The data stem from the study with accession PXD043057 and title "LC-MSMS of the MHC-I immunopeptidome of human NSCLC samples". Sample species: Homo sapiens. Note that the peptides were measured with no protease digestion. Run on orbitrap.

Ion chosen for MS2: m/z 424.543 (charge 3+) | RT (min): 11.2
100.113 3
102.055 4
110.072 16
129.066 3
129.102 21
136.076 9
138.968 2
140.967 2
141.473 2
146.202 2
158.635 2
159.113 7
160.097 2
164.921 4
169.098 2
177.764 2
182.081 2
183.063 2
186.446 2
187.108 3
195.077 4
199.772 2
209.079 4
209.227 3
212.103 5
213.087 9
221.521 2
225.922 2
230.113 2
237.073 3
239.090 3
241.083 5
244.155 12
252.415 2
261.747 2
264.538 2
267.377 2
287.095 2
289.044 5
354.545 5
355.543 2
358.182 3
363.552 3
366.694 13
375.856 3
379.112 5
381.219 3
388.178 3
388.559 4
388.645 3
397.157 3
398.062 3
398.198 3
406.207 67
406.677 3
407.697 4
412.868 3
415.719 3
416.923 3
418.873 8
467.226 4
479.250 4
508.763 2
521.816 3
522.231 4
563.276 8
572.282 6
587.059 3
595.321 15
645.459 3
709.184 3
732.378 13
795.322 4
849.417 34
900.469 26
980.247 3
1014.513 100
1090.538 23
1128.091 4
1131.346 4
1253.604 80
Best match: QEGGPAHKREY 0.99
PTMs: none
Elemental formula: C54H82N18O18
Calculated monoisotopic mass: 1270.6054 Da
Intensity explained: 40%
Cleavages seen: 8 of 10
Source protein: Interferon-inducible double-stranded RNA-dependent protein kinase activator A (PRKRA, O75569)
Residues: 149-159
Residues whose order the peaks leave open: P5-A6, R9-E10
Peaks accounted for:
182.081 y_1
467.226 y_3
595.321 y_4
732.378 y_5
366.694 y_5²⁺
900.469 y_7
479.250 y_8²⁺
1014.513 y_9
572.282 y_10²⁺
1090.538 b_10
358.182 y_5-NH3²⁺
563.276 y_10-H2O²⁺
241.083 b_2-NH3
522.231 b_6-H2O
230.113 a_2
212.103 internal GGP
102.055 Imm-E
110.072 Imm-H
136.076 Imm-Y